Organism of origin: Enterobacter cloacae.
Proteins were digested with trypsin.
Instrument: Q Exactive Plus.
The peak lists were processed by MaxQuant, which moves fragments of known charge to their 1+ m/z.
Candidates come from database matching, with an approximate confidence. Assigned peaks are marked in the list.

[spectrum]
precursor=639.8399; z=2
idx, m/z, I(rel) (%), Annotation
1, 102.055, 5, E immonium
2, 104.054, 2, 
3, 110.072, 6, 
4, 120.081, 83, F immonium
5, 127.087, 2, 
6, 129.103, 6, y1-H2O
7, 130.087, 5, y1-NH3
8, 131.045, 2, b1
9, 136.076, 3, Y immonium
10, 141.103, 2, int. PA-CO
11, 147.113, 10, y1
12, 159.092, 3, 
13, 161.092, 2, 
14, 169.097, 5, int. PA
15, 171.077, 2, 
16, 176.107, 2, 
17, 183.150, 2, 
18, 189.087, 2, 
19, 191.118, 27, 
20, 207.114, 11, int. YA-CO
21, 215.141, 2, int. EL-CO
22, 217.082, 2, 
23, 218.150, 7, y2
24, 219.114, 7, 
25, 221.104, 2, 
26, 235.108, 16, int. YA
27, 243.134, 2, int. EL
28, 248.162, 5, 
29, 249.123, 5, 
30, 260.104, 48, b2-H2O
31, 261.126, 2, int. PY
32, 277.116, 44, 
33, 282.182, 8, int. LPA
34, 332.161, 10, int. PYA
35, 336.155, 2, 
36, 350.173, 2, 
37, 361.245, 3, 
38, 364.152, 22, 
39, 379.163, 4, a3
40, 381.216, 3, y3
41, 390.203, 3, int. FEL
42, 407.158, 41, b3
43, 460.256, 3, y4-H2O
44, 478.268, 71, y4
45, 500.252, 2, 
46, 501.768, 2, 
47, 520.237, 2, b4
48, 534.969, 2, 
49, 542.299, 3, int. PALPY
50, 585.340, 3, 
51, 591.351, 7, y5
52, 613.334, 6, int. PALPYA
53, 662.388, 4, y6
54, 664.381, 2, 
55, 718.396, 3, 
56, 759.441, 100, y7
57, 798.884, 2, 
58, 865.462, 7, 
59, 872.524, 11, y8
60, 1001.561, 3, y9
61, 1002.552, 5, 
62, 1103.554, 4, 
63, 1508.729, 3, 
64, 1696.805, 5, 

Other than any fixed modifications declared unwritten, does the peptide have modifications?
Yes, modified as follows: carbamylation on the N-terminus.

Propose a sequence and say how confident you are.
(carb)-SFELPALPYAK (90%)

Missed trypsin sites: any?
None were missed.

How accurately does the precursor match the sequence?
The calculated m/z equals 639.8401; accordingly, the error equals -0.3 ppm.

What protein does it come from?
Superoxide dismutase (DN595_17200, A0AB37VG63), residues 2 to 12 (other genes whose proteins hold it: 5).